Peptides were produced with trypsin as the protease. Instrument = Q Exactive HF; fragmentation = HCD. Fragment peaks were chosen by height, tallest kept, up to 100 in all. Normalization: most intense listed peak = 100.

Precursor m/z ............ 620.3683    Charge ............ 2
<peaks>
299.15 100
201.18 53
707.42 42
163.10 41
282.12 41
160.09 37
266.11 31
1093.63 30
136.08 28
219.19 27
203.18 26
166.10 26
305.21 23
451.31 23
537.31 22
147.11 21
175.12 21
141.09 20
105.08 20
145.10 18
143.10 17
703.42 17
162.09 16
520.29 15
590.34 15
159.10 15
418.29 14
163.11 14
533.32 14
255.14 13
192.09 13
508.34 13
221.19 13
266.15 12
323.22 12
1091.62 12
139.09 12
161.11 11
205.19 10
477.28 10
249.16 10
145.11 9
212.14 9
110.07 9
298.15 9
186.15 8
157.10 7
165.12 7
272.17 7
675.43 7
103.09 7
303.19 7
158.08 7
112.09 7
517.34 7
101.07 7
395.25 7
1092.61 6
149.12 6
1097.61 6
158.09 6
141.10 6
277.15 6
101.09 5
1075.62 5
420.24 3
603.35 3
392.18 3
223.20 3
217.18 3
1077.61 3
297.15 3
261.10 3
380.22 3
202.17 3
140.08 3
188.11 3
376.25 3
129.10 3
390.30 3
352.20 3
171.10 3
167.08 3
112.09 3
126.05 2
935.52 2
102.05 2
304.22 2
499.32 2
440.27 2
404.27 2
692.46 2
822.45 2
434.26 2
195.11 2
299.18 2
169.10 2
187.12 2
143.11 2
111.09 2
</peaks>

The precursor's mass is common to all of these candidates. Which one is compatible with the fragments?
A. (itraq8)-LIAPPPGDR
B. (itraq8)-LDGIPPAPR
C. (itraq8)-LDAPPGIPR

Option B. Matched b and y fragment ions: 3 for A, 9 for B and 6 for C.

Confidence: 99%
Annotated peaks: 112.09 is Imm-R-NH3 | 158.09 is y1-NH3+ | 175.12 is y1+ | 255.14 is y2-NH3+ | 272.17 is y2+ | 305.21 is whole tag | 390.30 is a1+ | 418.29 is b1+ | 520.29 is y5-NH3+ | 533.32 is b2+ | 537.31 is y5+ | 590.34 is b3+ | 675.43 is a4+ | 703.42 is b4+ | 707.42 is y7+ | 822.45 is y8+